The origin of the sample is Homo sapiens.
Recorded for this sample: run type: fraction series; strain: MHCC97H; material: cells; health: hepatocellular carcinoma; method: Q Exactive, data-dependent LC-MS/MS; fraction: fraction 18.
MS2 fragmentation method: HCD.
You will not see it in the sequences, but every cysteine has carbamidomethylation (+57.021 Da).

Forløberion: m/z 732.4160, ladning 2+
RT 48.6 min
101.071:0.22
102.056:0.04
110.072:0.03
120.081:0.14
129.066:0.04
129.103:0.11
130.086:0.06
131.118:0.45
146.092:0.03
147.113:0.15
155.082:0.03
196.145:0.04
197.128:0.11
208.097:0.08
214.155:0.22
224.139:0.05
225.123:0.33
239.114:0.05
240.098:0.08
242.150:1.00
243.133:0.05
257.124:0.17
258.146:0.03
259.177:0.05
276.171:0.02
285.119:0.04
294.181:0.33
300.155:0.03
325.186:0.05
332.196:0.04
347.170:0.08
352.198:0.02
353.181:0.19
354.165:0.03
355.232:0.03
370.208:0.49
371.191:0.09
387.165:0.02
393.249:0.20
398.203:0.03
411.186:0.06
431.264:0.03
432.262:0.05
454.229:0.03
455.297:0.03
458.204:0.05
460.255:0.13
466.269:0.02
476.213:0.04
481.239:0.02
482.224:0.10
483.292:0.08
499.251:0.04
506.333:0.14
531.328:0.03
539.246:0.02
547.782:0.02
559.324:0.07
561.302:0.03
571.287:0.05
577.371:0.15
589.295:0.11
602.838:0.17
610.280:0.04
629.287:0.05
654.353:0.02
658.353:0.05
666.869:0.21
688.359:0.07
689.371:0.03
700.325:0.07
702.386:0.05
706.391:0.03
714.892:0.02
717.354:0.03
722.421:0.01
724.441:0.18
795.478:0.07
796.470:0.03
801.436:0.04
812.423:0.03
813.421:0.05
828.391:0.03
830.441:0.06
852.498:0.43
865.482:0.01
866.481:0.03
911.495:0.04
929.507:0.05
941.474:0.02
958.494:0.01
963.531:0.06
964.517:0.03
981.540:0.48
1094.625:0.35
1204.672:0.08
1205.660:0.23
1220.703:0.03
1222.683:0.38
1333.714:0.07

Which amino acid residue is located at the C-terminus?
K = lysine.

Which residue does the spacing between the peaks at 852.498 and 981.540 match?
Observed 129.042, residue mass 129.043, matched to glutamate (E).

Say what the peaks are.
b2 at 242.150, b3 at 370.208, y9 at 981.540, y8 at 852.498, y11 at 1222.683, y10 at 1094.625, y2 at 294.181, b2-NH3 at 225.123, y11-NH3 at 1205.660, a2 at 214.155, imm(Q) at 101.071, y12-H2O 2+ at 666.869, y3 at 393.249, b3-NH3 at 353.181, y6 at 724.441, int. QQ at 257.124, y11-H2O 2+ at 602.838, y5 at 577.371, y1 at 147.113, y4 at 506.333, imm(F) at 120.081, y1-H2O at 129.103, int. QLE at 371.191, int. GAFA at 347.170, y11-H2O at 1204.672, b4 at 483.292, y7 at 795.478, y12-NH3 at 1333.714, y1-NH3 at 130.086, y9-H2O at 963.531, b2-H2O at 224.139, int. LE at 243.133, int. QQLE at 499.251, int. FAL at 332.196, int. GA at 129.066, imm(E) at 102.056, int. FALV at 431.264, y9-NH3 at 964.517, a4 at 455.297, int. LEG at 300.155, b9-NH3 at 941.474, b3-H2O at 352.198, y2-H2O at 276.171, b4-NH3 at 466.269, b9 at 958.494

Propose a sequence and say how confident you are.
IQQLEGAFALVFK
Certainty: high
Not ruled out: none close

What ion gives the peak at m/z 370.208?
At m/z 370.208: b3, corresponding to the first 3 residues (IQQ), charge 1+.

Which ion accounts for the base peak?
m/z 242.150 is identified as b2, representing the first 2 residues (IQ), charge 1+.

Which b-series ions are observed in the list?
b2, b3, b4 and b9.

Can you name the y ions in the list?
y1, y2, y3, y4, y5, y6, y7, y8, y9, y10 and y11.